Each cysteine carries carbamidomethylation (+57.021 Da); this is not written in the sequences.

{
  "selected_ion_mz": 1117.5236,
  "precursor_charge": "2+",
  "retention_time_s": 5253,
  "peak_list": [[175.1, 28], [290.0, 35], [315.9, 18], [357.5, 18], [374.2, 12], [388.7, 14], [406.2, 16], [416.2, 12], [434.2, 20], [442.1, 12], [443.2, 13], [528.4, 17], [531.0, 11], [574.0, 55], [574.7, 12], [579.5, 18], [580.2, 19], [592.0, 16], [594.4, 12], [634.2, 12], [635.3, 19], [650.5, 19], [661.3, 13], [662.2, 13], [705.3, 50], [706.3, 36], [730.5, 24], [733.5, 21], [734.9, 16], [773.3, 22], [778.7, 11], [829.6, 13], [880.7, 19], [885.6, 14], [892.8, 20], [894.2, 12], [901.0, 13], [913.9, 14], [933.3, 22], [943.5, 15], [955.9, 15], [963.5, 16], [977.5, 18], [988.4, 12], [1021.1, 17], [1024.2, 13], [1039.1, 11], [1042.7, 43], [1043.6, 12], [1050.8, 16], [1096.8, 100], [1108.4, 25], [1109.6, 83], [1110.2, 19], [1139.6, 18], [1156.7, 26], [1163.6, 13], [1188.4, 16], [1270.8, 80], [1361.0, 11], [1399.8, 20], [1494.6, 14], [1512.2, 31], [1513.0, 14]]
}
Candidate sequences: {"(carb)-DCDGTMLEINPLVVTKDDR": "75%", "another sequence or form": "25%"}
Annotated peaks: 175.1: y1 | 406.2: a3 | 416.2: b3-H2O | 434.2: b3 | 705.3: b6-H2O | 733.5: y6 | 901.0: y16²⁺ | 1042.7: y9 | 1043.6: y9 isotope | 1156.7: y10

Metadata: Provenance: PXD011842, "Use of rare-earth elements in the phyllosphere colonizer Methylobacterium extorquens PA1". The analysed material came from Methylorubrum extorquens PA1. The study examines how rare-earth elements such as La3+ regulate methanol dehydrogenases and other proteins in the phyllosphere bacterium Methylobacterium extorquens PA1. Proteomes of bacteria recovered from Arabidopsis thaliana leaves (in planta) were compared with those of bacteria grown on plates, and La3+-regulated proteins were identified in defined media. Conditions of this sample: strain: PA1; material: bacterial cells. The protein sample was treated with trypsin for digestion. Tandem mass spectra were obtained on Orbitrap Fusion by means of HCD fragmentation. Fragment tolerance: 0.5 m/z.